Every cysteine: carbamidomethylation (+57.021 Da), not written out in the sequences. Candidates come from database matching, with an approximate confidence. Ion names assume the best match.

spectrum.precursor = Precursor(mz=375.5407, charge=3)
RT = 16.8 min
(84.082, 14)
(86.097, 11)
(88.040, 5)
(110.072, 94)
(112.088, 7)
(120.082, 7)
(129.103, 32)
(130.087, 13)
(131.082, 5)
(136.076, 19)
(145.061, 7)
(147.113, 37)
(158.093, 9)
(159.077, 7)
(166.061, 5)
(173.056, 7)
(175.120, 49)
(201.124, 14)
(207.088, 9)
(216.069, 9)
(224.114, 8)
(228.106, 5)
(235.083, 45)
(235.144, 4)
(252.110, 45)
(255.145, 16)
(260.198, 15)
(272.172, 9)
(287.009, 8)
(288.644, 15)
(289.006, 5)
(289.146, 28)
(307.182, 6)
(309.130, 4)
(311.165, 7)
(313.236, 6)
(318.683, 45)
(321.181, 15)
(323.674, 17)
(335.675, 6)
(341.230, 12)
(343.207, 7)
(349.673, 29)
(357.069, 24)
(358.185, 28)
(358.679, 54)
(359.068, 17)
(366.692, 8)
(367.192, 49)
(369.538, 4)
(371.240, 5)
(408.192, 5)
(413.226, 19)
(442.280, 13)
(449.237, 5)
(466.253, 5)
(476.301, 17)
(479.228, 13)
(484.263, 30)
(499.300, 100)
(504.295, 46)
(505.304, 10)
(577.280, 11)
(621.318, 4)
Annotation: 110.072 (imm. H); 175.120 (y1); 504.295 (b4); 484.263 (y4); 136.076 (imm. Y); 413.226 (y3); 476.301 (a4); 321.181 (b5++); 341.230 (b3); 86.097 (imm. L/I); 158.093 (y1-NH3); 112.088 (imm. R-NH3); 311.165 (y5++); 313.236 (a3); 466.253 (y4-H2O); 449.237 (y7++); 369.538 (prec-H2O+++); 621.318 (y5)
Top hit: RAIYHATHR - secure, 99%
PTMs: none
Molecular formula: C49H77N19O12
Matched intensity: 30%
Bond coverage: 6 of 8
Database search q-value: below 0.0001
Protein: proteasome endopeptidase complex (Esi_0028_0142, D8LK43)
Protein positions: 226-234
Neutral mass: 1123.600 Da
Probably mixed in: NHGAVPR, 2+, precursor 375.70. Ions: 252.110 (b2); 272.172 (y2); 309.130 (b3); 371.240 (y3); 442.280 (y4); 499.300 (y5)

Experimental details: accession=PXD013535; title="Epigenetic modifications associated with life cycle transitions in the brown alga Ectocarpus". The sample was prepared from Ectocarpus siliculosus. Recorded for this sample: strain: Ec32; material: histones from isolated nuclei; extract: acid-extracted histones, SDS-PAGE gel band, protease digest. Digestion: trypsin. Instrument: Q Exactive HF-X; fragmentation: HCD.